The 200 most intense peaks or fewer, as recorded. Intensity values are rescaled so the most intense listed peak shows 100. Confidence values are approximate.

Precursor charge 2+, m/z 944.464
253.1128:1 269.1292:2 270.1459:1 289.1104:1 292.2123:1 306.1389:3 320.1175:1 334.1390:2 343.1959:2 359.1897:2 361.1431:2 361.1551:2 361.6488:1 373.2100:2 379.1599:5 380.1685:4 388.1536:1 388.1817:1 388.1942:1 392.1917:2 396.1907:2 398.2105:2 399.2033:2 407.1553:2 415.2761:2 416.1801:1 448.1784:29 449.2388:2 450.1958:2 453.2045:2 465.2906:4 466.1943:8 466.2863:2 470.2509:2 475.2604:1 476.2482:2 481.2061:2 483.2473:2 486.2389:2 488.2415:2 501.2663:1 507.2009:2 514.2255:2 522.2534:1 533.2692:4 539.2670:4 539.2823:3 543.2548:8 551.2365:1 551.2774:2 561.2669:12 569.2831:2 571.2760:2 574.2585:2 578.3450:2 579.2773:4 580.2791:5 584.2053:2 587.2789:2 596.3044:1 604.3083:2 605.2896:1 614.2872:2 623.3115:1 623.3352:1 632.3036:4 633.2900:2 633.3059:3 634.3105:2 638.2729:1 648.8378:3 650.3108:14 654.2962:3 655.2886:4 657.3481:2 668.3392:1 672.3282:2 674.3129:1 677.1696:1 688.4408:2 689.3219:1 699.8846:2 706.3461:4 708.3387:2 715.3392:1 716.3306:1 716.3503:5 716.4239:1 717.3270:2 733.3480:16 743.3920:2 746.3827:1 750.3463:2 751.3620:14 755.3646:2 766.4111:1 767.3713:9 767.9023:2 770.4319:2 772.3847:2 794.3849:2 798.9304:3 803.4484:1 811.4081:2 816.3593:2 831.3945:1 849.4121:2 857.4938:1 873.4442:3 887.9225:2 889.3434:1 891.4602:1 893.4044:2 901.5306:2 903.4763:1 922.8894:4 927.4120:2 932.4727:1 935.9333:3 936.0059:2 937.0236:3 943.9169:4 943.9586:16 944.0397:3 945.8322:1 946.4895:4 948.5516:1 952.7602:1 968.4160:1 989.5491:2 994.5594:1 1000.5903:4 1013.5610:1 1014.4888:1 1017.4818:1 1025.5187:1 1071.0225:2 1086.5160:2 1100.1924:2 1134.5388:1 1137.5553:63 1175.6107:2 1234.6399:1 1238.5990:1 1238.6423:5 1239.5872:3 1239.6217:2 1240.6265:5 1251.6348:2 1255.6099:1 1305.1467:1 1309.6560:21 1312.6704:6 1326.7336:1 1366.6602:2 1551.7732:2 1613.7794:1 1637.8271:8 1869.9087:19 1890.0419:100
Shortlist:
1. SYQSLATPSSVIDFNMK | high, 99%
PTMs: none
Calculated monoisotopic mass: 1886.9084 Da
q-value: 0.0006
Observed mass: 1886.913 Da
Order not fixed by the main ion series: S1-Y2, P8-V11, N15-K17
Ions assigned: y3 (392.1917), y4 (539.2670), y5 (654.2962), y6 (767.3713), y10 (1137.5553), y10(2+) (569.2831), y11 (1238.5990), y12 (1309.6560), y15 (1637.8271), b3 (379.1599), b4 (466.1943), b5 (579.2773), b6 (650.3108), b7 (751.3620), b12 (1234.6399), y6-NH3 (750.3463), y7-NH3 (849.4121), y14-H2O(2+) (746.3827), b3-H2O (361.1551), b4-H2O (448.1784), b5-H2O (561.2669), b6-H2O (632.3036), b6-NH3 (633.2900), b7-H2O (733.3480), b8-NH3 (831.3945), precursor-NH3(2+) (935.9333), internal ATP (270.1459), internal SLAT (373.2100)

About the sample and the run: The sample was sourced from Flavobacterium johnsoniae. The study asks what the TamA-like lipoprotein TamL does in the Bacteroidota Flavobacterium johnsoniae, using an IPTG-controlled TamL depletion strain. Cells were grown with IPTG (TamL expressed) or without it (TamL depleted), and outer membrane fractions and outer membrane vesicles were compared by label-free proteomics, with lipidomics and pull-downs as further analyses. The sample: medium: CYE medium. The peptides come from proteins digested with trypsin. Instrument used: timsTOF Pro.